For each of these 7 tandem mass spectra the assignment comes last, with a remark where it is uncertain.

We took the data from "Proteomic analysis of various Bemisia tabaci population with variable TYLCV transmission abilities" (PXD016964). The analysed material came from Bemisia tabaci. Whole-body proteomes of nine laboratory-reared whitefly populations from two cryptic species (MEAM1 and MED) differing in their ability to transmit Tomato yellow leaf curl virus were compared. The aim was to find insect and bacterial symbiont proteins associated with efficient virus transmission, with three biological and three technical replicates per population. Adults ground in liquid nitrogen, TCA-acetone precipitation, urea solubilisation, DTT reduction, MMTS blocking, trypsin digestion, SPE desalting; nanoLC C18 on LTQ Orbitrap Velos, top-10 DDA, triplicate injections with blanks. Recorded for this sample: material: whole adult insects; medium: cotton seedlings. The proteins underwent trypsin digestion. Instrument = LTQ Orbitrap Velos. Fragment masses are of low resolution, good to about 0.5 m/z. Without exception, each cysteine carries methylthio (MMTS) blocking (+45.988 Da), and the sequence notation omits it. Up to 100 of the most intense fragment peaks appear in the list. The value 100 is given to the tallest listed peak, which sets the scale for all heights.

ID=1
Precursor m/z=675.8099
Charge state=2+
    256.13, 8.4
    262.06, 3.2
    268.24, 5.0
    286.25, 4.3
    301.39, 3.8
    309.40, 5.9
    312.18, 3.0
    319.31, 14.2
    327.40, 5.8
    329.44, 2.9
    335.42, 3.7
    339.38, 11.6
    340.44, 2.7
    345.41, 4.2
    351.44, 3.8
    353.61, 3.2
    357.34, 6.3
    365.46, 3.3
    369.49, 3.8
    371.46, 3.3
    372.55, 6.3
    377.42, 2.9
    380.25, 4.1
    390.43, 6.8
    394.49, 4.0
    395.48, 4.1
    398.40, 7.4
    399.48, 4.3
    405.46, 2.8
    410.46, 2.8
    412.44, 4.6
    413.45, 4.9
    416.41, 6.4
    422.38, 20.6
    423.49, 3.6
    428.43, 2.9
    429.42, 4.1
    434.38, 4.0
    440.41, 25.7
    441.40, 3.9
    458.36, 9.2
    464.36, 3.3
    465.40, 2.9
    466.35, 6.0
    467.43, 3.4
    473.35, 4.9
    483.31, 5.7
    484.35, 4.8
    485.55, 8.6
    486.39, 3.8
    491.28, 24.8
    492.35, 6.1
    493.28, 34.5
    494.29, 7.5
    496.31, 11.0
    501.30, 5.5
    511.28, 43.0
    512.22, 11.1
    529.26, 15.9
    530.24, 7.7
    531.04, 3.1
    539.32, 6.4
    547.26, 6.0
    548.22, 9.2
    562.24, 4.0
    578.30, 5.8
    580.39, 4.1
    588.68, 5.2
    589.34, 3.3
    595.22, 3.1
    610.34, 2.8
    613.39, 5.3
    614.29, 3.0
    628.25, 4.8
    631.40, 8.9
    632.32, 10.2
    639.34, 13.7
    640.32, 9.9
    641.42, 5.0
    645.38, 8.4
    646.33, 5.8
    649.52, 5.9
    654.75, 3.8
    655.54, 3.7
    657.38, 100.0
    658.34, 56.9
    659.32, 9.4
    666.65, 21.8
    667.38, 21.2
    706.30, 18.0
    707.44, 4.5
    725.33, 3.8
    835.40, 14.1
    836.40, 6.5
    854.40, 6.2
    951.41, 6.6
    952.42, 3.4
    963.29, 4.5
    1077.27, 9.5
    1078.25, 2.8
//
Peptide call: SSVNQEGANETSK
Confidence: 98%
Other possibilities: -
Modifications: none; Bonds covered: 4 of 12; Taxon: Bemisia tabaci; Precursor neutral mass: 1349.605 Da
Ions assigned:
y5	578.30
y7	706.30
y8	835.40
y10	1077.27
b6	645.38
b3-H2O	256.13
b6-NH3	628.25
y12^2+ or y6-NH3	632.32
prec-H2O^2+	666.65
y7 13C	707.44
y8 13C	836.40
y10 13C	1078.25

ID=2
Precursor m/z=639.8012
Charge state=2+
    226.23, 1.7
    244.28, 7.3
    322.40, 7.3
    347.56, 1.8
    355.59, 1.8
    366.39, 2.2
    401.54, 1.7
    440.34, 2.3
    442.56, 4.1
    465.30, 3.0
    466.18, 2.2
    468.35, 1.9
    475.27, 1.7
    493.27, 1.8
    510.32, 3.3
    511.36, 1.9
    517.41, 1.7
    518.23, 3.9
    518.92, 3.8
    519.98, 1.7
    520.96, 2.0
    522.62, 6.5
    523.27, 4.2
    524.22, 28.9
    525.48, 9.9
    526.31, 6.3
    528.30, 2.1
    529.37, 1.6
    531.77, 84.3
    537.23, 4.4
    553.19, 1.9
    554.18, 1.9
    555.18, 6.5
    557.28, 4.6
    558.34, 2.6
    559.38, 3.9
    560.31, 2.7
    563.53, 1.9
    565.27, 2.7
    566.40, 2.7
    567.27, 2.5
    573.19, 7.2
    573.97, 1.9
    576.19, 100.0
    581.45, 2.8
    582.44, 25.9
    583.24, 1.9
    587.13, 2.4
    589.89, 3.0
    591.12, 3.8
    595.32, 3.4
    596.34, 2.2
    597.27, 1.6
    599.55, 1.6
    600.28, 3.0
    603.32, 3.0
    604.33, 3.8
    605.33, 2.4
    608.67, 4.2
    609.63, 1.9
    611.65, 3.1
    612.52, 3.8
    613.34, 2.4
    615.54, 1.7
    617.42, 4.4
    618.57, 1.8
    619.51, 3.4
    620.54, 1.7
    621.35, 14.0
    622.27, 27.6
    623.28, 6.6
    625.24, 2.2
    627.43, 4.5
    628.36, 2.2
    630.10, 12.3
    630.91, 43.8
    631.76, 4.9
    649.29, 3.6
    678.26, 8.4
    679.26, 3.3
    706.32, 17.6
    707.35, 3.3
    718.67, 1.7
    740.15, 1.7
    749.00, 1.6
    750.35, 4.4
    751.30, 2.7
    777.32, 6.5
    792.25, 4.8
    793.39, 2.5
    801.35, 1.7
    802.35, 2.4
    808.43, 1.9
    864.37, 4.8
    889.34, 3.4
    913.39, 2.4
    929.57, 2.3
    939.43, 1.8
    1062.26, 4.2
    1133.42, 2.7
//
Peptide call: DTPTSAGPNSFGK
Confidence: 75%
Other possibilities: -
Precursor neutral mass: 1277.588 Da
Ions assigned:
y6	649.29
y7	706.32
y8	777.32
y9	864.37
y11^2+	531.77
y12^2+	582.44
b6	573.19
b7	630.10
b6-H2O	555.18
prec-H2O^2+	630.91
y7 13C	707.35

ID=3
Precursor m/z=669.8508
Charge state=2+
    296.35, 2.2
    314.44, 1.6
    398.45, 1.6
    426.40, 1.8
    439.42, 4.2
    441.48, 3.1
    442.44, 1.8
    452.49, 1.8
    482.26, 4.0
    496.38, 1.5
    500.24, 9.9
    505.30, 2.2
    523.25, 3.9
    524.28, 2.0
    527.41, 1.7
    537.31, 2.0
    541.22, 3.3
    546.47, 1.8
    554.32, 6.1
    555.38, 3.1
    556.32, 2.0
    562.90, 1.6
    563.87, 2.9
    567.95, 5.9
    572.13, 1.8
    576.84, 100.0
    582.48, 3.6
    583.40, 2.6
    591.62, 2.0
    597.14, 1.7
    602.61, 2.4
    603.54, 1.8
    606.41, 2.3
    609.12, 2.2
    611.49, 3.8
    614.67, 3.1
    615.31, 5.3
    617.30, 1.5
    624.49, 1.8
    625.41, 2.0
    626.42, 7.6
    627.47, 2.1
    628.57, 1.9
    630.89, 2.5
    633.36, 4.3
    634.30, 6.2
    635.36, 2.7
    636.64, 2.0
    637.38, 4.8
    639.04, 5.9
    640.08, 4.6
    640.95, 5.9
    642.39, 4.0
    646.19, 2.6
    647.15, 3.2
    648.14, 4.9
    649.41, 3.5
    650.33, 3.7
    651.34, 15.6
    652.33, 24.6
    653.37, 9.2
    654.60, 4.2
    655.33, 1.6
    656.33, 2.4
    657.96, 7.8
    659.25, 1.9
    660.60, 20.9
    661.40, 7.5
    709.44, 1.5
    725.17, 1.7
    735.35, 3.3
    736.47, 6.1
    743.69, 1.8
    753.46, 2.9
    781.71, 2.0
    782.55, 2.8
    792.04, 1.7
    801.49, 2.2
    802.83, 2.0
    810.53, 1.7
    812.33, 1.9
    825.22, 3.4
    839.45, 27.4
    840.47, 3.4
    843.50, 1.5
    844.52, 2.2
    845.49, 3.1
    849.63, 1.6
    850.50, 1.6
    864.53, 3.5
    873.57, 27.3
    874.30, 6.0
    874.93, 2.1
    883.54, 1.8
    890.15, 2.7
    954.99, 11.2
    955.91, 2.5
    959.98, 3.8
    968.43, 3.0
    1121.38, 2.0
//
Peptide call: GEPSEPTNPIVAK
Confidence: 45%
Other possibilities: -
Precursor neutral mass: 1337.687 Da
Ions assigned:
y8	839.45
y9	968.43
y11^2+	576.84
b5	500.24
b11	1121.38
b5-H2O	482.26
prec-H2O^2+	660.60
y8 13C	840.47

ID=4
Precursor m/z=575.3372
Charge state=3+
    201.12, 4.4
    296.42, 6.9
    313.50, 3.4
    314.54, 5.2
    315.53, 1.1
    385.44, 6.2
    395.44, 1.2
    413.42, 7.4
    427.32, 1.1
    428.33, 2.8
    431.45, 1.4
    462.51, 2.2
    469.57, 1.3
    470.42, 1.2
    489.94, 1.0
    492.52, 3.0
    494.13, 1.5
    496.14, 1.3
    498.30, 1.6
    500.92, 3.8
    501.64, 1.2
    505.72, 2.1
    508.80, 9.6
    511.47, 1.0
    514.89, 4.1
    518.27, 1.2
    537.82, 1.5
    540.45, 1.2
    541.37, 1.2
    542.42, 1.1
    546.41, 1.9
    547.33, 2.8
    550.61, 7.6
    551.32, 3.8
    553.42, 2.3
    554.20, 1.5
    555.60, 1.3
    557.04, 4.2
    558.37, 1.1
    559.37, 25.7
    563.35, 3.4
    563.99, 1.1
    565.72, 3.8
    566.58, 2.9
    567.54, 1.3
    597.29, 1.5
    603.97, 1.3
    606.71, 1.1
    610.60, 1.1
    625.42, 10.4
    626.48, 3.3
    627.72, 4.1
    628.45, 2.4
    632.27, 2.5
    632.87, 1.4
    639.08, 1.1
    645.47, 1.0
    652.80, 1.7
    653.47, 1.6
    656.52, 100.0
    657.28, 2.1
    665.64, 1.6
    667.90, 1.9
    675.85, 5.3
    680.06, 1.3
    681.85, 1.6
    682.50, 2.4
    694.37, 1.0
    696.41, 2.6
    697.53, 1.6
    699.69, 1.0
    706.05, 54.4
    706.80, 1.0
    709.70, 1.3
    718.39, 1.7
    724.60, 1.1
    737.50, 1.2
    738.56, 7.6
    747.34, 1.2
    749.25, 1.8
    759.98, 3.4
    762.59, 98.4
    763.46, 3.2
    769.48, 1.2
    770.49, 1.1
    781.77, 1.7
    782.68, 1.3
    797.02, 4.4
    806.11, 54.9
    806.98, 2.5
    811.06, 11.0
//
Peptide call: no confident match
Precursor neutral mass: 1722.990 Da

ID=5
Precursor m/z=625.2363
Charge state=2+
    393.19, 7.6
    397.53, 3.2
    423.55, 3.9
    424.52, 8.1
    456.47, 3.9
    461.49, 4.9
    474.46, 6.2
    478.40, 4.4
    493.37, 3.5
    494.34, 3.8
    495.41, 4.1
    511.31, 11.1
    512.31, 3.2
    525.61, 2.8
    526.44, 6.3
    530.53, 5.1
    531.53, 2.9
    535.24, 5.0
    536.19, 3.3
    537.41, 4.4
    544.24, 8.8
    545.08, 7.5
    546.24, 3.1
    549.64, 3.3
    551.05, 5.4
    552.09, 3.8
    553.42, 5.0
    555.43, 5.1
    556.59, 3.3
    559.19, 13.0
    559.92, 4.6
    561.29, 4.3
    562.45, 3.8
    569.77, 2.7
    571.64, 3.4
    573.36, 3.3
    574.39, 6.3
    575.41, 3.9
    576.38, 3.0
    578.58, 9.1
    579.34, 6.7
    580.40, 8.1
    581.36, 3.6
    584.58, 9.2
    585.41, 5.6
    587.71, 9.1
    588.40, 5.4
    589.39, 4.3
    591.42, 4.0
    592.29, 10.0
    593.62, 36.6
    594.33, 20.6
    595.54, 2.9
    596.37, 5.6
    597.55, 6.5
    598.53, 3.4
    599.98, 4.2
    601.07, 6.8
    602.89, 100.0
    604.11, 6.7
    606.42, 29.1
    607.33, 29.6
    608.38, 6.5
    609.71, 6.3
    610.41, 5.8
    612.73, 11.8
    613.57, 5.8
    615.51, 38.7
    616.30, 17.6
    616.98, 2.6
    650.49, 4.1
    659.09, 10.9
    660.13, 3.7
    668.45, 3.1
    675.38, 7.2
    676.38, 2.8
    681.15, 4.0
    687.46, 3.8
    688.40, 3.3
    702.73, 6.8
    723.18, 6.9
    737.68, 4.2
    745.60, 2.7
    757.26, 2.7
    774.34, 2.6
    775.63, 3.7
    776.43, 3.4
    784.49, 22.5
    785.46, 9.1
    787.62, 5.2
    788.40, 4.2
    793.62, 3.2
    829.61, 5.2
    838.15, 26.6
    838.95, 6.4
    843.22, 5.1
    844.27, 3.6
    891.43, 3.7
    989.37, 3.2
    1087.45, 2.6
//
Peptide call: unassigned
Precursor neutral mass: 1248.458 Da

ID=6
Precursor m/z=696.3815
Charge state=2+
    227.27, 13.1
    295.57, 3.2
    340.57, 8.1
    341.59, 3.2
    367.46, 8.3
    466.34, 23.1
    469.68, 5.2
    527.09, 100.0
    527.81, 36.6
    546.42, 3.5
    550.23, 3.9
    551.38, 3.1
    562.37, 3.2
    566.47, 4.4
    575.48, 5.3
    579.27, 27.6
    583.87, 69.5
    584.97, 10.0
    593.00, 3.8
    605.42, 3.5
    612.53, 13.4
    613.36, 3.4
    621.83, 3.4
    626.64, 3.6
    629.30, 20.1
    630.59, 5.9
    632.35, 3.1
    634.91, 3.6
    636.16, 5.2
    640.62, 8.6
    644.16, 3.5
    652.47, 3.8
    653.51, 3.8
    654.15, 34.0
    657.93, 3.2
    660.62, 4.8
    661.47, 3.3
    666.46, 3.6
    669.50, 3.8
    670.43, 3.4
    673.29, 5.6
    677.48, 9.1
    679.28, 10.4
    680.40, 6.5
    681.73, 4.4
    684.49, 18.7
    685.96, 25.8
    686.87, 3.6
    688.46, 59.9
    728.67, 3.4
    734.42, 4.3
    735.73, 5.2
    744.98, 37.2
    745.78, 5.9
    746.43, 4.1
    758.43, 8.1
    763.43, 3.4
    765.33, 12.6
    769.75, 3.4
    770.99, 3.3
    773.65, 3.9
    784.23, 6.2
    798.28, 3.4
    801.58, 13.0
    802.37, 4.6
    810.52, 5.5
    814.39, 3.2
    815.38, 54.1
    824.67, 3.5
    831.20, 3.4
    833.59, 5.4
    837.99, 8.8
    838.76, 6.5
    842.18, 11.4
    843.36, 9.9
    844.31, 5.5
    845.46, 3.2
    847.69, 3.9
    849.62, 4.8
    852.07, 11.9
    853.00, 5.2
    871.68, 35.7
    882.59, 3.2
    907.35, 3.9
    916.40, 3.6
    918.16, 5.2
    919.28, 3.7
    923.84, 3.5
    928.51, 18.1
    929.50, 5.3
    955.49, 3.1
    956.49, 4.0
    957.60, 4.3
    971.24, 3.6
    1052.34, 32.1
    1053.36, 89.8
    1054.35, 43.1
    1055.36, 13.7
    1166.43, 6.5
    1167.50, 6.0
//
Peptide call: unknown
Precursor neutral mass: 1390.748 Da

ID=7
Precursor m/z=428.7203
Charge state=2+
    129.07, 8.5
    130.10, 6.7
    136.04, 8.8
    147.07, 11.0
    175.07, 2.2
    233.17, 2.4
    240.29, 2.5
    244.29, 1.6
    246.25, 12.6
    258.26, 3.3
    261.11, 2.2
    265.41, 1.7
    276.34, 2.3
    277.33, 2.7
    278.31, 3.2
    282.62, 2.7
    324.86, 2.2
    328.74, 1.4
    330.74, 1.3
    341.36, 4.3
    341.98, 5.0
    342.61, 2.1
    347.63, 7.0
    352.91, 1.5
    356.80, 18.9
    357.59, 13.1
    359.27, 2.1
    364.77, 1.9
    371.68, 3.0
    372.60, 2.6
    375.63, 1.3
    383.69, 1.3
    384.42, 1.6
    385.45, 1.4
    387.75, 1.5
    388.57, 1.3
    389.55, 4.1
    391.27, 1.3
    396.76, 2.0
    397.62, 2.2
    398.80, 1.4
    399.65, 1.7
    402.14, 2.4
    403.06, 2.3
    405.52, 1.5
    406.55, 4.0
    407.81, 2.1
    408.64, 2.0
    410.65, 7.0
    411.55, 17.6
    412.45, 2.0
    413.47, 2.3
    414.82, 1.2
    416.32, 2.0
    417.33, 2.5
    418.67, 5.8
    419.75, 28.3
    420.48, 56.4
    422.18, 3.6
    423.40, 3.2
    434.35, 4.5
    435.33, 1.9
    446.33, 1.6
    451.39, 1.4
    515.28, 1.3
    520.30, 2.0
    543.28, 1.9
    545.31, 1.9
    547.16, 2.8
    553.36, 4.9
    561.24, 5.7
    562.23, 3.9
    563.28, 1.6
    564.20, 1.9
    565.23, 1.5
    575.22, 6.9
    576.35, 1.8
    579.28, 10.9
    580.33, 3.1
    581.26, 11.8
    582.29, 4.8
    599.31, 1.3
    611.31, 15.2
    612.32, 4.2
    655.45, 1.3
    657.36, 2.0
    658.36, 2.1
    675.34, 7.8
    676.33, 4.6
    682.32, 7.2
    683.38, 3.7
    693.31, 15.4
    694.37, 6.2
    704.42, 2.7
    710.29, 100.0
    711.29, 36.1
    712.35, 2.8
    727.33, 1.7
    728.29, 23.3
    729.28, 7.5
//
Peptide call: QAHMIEK
Confidence: 70%
Other possibilities: -
Precursor neutral mass: 855.426 Da
Ions assigned:
y1	147.07
y6	728.29
b5	581.26
b6	710.29
y1-H2O	129.07
b6-NH3	693.31
prec-H2O^2+	419.75
b5 13C	582.29
b6-NH3 13C	694.37
b6 13C	711.29
y6 13C	729.28